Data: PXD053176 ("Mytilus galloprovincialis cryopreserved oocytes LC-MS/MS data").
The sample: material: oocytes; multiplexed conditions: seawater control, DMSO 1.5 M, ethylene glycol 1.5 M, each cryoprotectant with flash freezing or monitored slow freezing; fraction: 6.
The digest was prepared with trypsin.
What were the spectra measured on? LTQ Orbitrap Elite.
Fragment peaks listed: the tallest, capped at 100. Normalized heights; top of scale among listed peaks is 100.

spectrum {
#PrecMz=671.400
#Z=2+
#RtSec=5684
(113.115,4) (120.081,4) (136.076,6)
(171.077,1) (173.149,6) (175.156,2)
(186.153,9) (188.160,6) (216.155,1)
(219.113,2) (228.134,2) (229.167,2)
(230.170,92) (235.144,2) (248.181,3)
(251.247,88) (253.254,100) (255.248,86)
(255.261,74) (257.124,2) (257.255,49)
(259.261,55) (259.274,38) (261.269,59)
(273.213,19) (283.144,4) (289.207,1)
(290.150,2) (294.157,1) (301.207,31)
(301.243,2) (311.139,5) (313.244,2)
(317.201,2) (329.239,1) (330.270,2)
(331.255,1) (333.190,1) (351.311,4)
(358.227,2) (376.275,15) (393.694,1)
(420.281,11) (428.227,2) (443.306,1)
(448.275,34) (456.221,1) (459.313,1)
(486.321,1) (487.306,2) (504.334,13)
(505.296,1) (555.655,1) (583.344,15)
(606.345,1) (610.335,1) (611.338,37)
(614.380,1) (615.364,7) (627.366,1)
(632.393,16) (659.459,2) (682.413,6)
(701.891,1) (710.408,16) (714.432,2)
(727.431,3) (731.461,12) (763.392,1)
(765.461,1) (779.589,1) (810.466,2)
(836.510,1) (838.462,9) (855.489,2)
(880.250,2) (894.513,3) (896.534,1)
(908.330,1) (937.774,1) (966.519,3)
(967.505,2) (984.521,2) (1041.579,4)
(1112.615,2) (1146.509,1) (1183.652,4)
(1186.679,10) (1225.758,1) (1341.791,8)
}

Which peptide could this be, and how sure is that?
[TMT6plex]-AFYVQQK[TMT6plex] [almost certain, 99%]

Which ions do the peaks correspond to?
120.081 is immonium F | 136.076 is immonium Y | 230.170 is tag ion | 273.213 is a1 | 301.207 is b1 | 376.275 is y1 | 420.281 is a2 | 448.275 is b2 | 486.321 is y2-H2O | 487.306 is y2-NH3 | 504.334 is y2 | 583.344 is a3 | 611.338 is b3 | 614.380 is y3-H2O | 615.364 is y3-NH3 | 632.393 is y3 | 682.413 is a4 | 710.408 is b4 | 714.432 is y4-NH3 | 731.461 is y4 | 810.466 is a5 | 838.462 is b5 | 966.519 is b6 | 1341.791 is prec

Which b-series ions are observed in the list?
b1, b2, b3, b4, b5 and b6.

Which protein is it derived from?
Uncharacterized protein (MGAL_10B045566, A0A8B6FZ61), residues 384 to 390.

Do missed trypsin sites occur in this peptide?
None present.

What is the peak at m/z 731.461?
Assignment for m/z 731.461: y4, i.e. the last 4 residues (VQQK), charge 1+.